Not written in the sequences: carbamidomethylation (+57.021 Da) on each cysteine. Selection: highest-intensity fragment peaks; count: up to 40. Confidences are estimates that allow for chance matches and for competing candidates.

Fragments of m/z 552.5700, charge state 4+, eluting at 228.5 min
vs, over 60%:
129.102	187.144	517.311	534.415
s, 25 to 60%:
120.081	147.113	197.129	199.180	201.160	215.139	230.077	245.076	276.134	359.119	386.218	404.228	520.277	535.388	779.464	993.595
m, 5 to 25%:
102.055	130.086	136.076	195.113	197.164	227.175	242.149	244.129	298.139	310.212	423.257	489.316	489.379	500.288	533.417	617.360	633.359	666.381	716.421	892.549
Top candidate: KFQILNDEIITILDKYLK
Estimated confidence: 90%
Matched intensity: 46% | Source protein: Cytoplasmic FMR1-interacting protein 1 (CYFIP1, Q7L576) | Position in protein: 1210-1227
Identified fragments:
147.11 y1 +K
423.26 y3 +YL
666.38 y5 +DK
779.46 y6 +L
892.55 y7 +I
993.60 y8 +T
404.23 b3 +KFQ
517.31 b4 +I
129.10 y1-18
130.09 y1-17
386.22 b3-18
500.29 b4-17
489.32 a4
359.12 int(NDE)
520.28 int(LDKY)
102.06 immonium E
120.08 immonium F
136.08 immonium Y

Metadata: Source organism: Homo sapiens. Sample conditions: strain: HUVEC (primary human umbilical vein endothelial cells); material: endothelial cells; treatment: interleukin 1-beta; extract: cytoplasmic fraction; method: Q Exactive, data-dependent acquisition, label-free. The peptides come from proteins digested with trypsin. Fragmentation used: HCD.